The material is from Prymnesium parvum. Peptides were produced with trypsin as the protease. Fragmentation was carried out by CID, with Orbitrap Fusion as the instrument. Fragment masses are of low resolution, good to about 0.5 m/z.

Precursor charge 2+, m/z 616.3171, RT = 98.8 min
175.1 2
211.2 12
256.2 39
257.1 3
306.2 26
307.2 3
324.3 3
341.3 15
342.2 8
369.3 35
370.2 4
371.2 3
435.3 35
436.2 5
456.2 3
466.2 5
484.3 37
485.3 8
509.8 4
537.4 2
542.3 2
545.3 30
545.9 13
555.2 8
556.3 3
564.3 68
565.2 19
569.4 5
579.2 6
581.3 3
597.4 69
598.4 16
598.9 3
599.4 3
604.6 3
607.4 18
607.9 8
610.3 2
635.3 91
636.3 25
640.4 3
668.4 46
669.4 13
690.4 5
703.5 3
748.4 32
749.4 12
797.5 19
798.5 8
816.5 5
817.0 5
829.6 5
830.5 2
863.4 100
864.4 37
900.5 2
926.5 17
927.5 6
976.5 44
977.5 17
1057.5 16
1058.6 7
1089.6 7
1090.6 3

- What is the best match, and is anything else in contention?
  AALLDIAEEMR - firm

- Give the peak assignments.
  y7 863.4
y5 635.3
b6 597.4
y4 564.3
b7 668.4
y8 976.5
b3 256.2
b5 484.3
y7 13C 864.4
b4 369.3
y3 435.3
y6 748.4
y9 2+ 545.3
y2 306.2
y5 13C 636.3
b8 797.5
y4 13C 565.2
parent-H2O 2+ 607.4
b9 926.5
y8 13C 977.5
b10 1057.5
b6 13C 598.4
a4 341.3
b7 13C 669.4
y6 13C 749.4
b5 13C 485.3
b8 13C 798.5
y9 1089.6
b10 13C 1058.6
b9 13C 927.5
a6 569.4
y3 13C 436.2
b4 13C 370.2
a7 640.4
y9 13C 1090.6
y1 175.1

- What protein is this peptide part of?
  Uncharacterized protein (AB1Y20_009366, A0AB34K5G8), residues 114 to 124.

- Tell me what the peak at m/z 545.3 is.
  m/z 545.3: y9 2+, the last 9 residues (LLDIAEEMR), charge 2+.